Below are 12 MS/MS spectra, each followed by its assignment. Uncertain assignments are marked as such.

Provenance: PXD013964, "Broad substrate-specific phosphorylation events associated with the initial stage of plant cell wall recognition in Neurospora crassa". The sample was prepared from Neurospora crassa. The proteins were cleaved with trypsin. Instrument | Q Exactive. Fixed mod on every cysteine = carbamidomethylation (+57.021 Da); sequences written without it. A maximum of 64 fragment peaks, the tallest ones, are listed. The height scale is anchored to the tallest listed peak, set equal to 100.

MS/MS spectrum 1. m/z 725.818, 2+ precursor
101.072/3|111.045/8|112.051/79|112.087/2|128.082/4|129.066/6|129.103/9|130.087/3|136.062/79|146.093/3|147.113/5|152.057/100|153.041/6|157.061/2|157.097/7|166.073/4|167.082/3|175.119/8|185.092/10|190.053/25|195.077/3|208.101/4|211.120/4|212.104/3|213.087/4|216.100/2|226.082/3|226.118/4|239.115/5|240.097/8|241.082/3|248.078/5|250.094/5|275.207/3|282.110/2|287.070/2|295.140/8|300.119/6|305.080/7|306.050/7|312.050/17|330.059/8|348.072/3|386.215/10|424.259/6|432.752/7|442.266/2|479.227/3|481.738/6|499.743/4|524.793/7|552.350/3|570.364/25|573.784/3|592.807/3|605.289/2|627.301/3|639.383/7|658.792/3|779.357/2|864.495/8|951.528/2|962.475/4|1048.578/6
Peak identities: 147.113 -> y1, 275.207 -> y2, 570.364 -> y5, 962.475 -> y8, 481.738 -> y8++, 573.784 -> y10++, 190.053 -> b1, 305.080 -> b2, 129.103 -> y1-H2O, 130.087 -> y1-NH3, 552.350 -> y5-H2O, 639.383 -> y6-H3PO4, 864.495 -> y8-H3PO4, 432.752 -> y8-H3PO4++, 951.528 -> y9-H3PO4, 1048.578 -> y10-H3PO4, 524.793 -> y10-H3PO4++, 241.082 -> b2-CH4SO, 287.070 -> b2-H2O, 282.110 -> int DPS-H2O, 300.119 -> int DPS, 424.259 -> int PPTK, 101.072 -> Imm-Q
Call: (ac)-M(ox)DPSPQS(ph)PPTKK
How sure: 0.99
Backbone bonds with an ion: 6 of 11; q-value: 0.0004; Species: Neurospora crassa

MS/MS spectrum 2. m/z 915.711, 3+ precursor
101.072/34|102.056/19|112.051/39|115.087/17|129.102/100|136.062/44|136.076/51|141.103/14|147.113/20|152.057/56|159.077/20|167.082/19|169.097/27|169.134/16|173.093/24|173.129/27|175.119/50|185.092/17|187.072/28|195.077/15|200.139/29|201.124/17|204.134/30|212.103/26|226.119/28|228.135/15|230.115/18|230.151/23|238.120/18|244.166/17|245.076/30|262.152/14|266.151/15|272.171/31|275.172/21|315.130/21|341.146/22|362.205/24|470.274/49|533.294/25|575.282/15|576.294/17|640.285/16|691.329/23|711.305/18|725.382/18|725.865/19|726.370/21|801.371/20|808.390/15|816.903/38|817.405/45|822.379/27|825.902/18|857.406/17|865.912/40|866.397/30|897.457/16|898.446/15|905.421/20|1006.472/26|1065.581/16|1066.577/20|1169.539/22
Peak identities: 147.113 -> y1, 204.134 -> y2, 275.172 -> y3, 362.205 -> y4, 576.294 -> y6, 691.329 -> y7, 905.421 -> y9, 1006.472 -> y10, 1169.539 -> y11, 230.151 -> b2, 129.102 -> y1-H2O, 173.093 -> y4-NH3++, 230.115 -> y5-H2O++, 102.056 -> Imm-E, 136.076 -> Imm-Y
Call: TKS(ph)PAAAGESGSES(ph)GVYTDVDVDSAGK
How sure: 0.20
Close rivals: TKS(ph)PAAAGES(ph)GSESGVYTDVDVDSAGK - 0.20; TKS(ph)PAAAGESGS(ph)ESGVYTDVDVDSAGK - 0.15; T(ph)KS(ph)PAAAGESGSESGVYTDVDVDSAGK - 0.10
Same sequence; the site is what is uncertain.

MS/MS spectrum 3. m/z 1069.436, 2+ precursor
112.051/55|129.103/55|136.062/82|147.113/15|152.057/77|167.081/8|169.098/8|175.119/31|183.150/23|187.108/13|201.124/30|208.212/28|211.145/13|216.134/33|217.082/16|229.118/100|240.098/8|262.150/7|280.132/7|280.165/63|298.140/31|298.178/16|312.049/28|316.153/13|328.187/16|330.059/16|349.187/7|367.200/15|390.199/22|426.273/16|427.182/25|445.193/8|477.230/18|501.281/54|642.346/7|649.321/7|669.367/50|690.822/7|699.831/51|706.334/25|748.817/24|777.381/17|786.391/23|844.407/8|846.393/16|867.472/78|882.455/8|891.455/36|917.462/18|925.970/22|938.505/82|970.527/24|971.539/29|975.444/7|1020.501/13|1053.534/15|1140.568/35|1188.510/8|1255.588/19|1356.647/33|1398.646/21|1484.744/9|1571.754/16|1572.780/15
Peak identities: 147.113 -> y1, 390.199 -> y4, 477.230 -> y5, 649.321 -> y7, 706.334 -> y8, 777.381 -> y9, 229.118 -> b2, 328.187 -> b3, 129.103 -> y1-H2O, 316.153 -> y3-NH3, 846.393 -> y10-H3PO4, 975.444 -> y11-H3PO4, 748.817 -> y16-H3PO4++, 201.124 -> a2
Call: VEVSEPLS(ph)GSES(ph)AGATSGGEK
How sure: 0.60
Close rivals: VEVSEPLSGS(ph)ES(ph)AGATSGGEK - 0.25; VEVS(ph)EPLSGSES(ph)AGATSGGEK - 0.05
Same sequence; the site is what is uncertain.
Species: Neurospora crassa

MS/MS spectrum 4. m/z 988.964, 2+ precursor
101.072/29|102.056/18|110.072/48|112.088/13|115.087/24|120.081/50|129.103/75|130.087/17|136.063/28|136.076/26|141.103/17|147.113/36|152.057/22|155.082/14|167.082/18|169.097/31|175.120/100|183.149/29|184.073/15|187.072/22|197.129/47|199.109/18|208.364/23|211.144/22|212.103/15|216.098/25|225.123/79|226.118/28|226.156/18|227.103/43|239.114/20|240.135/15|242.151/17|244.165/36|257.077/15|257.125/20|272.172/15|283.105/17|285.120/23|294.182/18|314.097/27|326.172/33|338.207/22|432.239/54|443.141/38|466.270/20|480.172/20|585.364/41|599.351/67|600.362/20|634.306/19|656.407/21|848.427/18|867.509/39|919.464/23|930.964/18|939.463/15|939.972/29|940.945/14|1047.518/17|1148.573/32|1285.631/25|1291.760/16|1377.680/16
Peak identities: 175.120 -> y1, 432.239 -> y3, 634.306 -> y5, 848.427 -> y7, 919.464 -> y8, 1047.518 -> y9, 1148.573 -> y10, 1285.631 -> y11, 225.123 -> b2-H3PO4, 338.207 -> b3-H3PO4, 466.270 -> b4-H3PO4, 939.972 -> parent-H3PO4++, 101.072 -> Imm-Q, 110.072 -> Imm-H, 112.088 -> Imm-R-NH3
Call: (ac)-S(ph)IIQQHTQATLSDAWR
How sure: 0.99
Backbone bonds with an ion: 8 of 15; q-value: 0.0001; Species: Neurospora crassa

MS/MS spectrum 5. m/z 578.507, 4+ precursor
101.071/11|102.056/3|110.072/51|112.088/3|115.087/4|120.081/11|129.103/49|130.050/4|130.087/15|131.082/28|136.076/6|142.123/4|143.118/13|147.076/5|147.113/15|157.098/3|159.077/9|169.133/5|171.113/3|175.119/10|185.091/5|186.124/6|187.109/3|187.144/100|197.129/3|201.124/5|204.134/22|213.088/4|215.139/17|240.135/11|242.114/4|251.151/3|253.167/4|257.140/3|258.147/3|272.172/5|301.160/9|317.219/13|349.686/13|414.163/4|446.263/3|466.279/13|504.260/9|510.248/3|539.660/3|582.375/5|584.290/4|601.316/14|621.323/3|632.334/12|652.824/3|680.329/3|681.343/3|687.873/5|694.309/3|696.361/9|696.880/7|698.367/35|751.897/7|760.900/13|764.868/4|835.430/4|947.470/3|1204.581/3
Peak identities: 175.119 -> y1, 504.260 -> y4, 601.316 -> y5, 301.160 -> y5++, 698.367 -> y6, 349.686 -> y6++, 835.430 -> y7, 652.824 -> y11++, 764.868 -> y13++, 510.248 -> y13+++, 159.077 -> b2, 584.290 -> y5-NH3, 681.343 -> y6-NH3, 242.114 -> b3-H3PO4, 131.082 -> a2, 101.071 -> Imm-Q, 110.072 -> Imm-H, 112.088 -> Imm-R-NH3, 120.081 -> Imm-F
Call: SAT(ph)TNDIHSGHQFHPPPMTR
How sure: 0.45
Close rivals: SATT(ph)NDIHSGHQFHPPPMTR - 0.30; S(ph)ATTNDIHSGHQFHPPPMTR - 0.05
Same sequence; the site is what is uncertain.
Species: Neurospora crassa

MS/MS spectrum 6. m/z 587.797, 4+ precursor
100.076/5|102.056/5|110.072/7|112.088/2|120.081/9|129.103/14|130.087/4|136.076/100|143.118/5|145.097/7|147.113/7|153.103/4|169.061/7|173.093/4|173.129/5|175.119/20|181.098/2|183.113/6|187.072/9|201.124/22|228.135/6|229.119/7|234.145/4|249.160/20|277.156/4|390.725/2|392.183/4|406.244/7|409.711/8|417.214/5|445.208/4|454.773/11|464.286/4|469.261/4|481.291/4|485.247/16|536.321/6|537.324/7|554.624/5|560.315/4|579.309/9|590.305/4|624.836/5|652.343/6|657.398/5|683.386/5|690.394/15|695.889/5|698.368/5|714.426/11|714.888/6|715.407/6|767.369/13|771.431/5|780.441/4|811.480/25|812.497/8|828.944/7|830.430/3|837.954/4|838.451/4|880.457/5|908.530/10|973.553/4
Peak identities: 147.113 -> y1, 234.145 -> y2, 714.426 -> y7, 811.480 -> y8, 406.244 -> y8++, 908.530 -> y9, 454.773 -> y9++, 187.072 -> b2, 129.103 -> y1-H2O, 130.087 -> y1-NH3, 780.441 -> y15-H3PO4++, 837.954 -> y16-H3PO4++, 169.061 -> b2-H2O, 445.208 -> b4-H2O, 102.056 -> a1, 228.135 -> int GGI, 392.183 -> int YLD, 481.291 -> int PGGIR, 112.088 -> Imm-R-NH3, 136.076 -> Imm-Y, 838.451 -> y16-H3PO4++ M+1
Call: EGLYLDIDRPST(ph)PPGGIRPSK
How sure: 0.60
Close rivals: EGLYLDIDRPS(ph)TPPGGIRPSK - 0.30
Same sequence; the site is what is uncertain.
Species: Neurospora crassa

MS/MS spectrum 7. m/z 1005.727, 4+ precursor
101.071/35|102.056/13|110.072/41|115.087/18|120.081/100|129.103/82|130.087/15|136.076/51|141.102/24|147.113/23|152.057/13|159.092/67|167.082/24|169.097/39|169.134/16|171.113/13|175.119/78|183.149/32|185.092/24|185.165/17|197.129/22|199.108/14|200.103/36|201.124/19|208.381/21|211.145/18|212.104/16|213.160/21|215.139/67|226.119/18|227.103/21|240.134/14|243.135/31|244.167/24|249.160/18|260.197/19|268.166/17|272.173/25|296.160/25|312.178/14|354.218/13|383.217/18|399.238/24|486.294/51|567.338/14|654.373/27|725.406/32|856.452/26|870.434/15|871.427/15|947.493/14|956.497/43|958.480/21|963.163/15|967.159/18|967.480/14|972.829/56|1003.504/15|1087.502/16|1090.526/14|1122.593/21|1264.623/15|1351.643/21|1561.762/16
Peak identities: 175.119 -> y1, 312.178 -> y2, 383.217 -> y3, 567.338 -> y5, 654.373 -> y6, 725.406 -> y7, 856.452 -> y8, 1003.504 -> y9, 1090.526 -> y10, 1264.623 -> y12, 1351.643 -> y13, 1561.762 -> y15, 243.135 -> b2, 296.160 -> b3-H2O, 102.056 -> a1, 215.139 -> a2, 101.071 -> Imm-Q, 110.072 -> Imm-H, 120.081 -> Imm-F
Call: EIAQPT(ph)GDKTAAQFSVSPSTFQSPISSSSFMASALAHR
How sure: 0.20
Close rivals: EIAQPTGDKTAAQFSVS(ph)PSTFQSPISSSSFMASALAHR - 0.20; EIAQPTGDKT(ph)AAQFSVSPSTFQSPISSSSFMASALAHR - 0.20; EIAQPTGDKTAAQFSVSPSTFQS(ph)PISSSSFMASALAHR - 0.10
Same sequence; the site is what is uncertain.

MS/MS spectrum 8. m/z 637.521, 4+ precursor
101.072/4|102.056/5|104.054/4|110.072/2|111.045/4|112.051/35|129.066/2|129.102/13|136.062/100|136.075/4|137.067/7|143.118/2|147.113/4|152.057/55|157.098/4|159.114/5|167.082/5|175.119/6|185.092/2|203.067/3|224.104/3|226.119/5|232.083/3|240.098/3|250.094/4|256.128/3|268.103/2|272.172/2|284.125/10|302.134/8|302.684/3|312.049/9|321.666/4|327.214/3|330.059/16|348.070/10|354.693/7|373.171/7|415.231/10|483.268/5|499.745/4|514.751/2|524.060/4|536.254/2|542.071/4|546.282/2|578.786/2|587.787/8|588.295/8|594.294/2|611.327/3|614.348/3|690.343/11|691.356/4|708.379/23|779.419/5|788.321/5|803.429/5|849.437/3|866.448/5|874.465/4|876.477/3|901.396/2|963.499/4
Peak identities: 147.113 -> y1, 415.231 -> y4, 129.102 -> y1-H2O, 536.254 -> b10-H3PO4++, 101.072 -> Imm-Q, 102.056 -> Imm-E, 104.054 -> Imm-M
Call: KLMAATQEES(ph)DEEM(ox)EDAKPNGK
How sure: 0.35
Close rivals: KLM(ox)AATQEES(ph)DEEMEDAKPNGK - 0.15; KLM(ox)AAT(ph)QEESDEEMEDAKPNGK - 0.05
Same sequence; the site is what is uncertain.

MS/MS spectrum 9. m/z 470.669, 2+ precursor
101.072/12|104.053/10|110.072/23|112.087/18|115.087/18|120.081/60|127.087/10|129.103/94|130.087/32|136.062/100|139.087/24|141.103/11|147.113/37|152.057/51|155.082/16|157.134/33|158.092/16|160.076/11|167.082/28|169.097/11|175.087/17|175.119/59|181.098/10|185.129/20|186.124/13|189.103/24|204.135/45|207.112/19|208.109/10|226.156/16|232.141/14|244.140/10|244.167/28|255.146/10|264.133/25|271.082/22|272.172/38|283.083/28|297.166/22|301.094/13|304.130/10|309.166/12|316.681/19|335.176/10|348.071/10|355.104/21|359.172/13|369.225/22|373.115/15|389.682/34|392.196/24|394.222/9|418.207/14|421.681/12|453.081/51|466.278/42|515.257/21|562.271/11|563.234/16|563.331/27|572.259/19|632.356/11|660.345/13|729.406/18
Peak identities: 147.113 -> y1, 204.135 -> y2, 335.176 -> y3, 392.196 -> y4, 129.103 -> y1-H2O, 130.087 -> y1-NH3, 186.124 -> y2-H2O, 304.130 -> b3-H3PO4, 421.681 -> parent-H3PO4++, 104.053 -> Imm-M, 120.081 -> Imm-F
Call: S(ph)FSM(ox)GMGK
How sure: 0.75
Close rivals: SFS(ph)M(ox)GMGK - 0.25
Same sequence; the site is what is uncertain.
Species: Neurospora crassa

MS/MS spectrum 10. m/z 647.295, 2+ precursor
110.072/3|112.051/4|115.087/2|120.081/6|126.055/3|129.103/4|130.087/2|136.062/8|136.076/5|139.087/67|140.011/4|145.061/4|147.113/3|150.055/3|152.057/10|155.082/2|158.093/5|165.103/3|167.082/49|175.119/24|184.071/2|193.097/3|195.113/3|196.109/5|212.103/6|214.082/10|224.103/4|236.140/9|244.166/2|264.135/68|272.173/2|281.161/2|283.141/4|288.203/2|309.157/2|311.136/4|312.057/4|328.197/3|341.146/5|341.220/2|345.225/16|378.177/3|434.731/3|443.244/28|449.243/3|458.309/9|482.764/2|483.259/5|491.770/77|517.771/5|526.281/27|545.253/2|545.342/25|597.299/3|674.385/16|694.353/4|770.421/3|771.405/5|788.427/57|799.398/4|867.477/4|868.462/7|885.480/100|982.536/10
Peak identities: 175.119 -> y1, 288.203 -> y2, 345.225 -> y3, 458.309 -> y4, 545.342 -> y5, 674.385 -> y6, 788.427 -> y7, 885.480 -> y8, 443.244 -> y8++, 982.536 -> y9, 491.770 -> y9++, 145.061 -> b2, 312.057 -> b3, 158.093 -> y1-NH3, 328.197 -> y3-NH3, 770.421 -> y7-H2O, 771.405 -> y7-NH3, 867.477 -> y8-H2O, 434.731 -> y8-NH3++, 482.764 -> y9-H2O++, 483.259 -> y9-NH3++, 526.281 -> y10-H3PO4++, 214.082 -> b3-H3PO4, 311.136 -> b4-H3PO4, 195.113 -> int PP, 212.103 -> int PN, 309.157 -> int PPN, 341.146 -> int PNE
Call: SGS(ph)PPNESIGLR
How sure: 0.99
Backbone bonds with an ion: 10 of 11; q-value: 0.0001; Species: Neurospora crassa

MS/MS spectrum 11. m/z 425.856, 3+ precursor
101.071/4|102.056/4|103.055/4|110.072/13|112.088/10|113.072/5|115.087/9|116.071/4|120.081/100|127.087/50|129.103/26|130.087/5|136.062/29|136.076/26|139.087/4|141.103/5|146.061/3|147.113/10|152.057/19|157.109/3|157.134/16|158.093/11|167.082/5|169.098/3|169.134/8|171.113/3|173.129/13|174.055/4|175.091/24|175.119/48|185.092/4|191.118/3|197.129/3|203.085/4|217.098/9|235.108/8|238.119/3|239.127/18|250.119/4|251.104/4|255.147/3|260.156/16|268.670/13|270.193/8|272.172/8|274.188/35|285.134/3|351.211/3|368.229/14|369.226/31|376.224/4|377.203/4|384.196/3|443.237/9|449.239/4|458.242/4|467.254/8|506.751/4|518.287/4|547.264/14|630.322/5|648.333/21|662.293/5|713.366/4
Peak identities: 175.119 -> y1, 272.172 -> y2, 369.226 -> y3, 157.109 -> y1-H2O, 158.093 -> y1-NH3, 255.147 -> y2-NH3, 351.211 -> y3-H2O, 662.293 -> b6-H3PO4, 112.088 -> Imm-R-NH3, 120.081 -> Imm-F
Call: KPSLS(ph)S(ph)FPPR
How sure: 0.60
Close rivals: KPS(ph)LSS(ph)FPPR - 0.15; KPS(ph)LS(ph)SFPPR - 0.15
Same sequence; the site is what is uncertain.
Species: Neurospora crassa

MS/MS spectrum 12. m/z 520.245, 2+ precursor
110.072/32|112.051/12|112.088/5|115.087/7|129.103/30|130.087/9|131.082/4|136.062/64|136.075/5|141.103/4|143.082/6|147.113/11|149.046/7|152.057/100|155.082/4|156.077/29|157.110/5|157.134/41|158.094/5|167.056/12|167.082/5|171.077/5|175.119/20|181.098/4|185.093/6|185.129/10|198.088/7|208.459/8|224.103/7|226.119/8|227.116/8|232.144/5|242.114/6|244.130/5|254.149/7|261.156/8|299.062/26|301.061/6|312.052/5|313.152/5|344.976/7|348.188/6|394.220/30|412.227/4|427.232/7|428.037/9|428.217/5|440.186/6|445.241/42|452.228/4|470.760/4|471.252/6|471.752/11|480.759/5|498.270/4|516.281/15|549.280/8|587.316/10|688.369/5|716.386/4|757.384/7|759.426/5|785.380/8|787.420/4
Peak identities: 147.113 -> y1, 261.156 -> y2, 348.188 -> y3, 445.241 -> y4, 516.281 -> y5, 587.316 -> y6, 688.369 -> y7, 185.129 -> b2, 129.103 -> y1-H2O, 130.087 -> y1-NH3, 244.130 -> y2-NH3, 427.232 -> y4-H2O, 428.217 -> y4-NH3, 498.270 -> y5-H2O, 757.384 -> y8-H3PO4, 254.149 -> b3-H3PO4, 157.134 -> a2, 471.252 -> parent-H3PO4++
Call: ALS(ph)TAAPSNK
How sure: 0.98
Backbone bonds with an ion: 8 of 9; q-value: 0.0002; Species: Neurospora crassa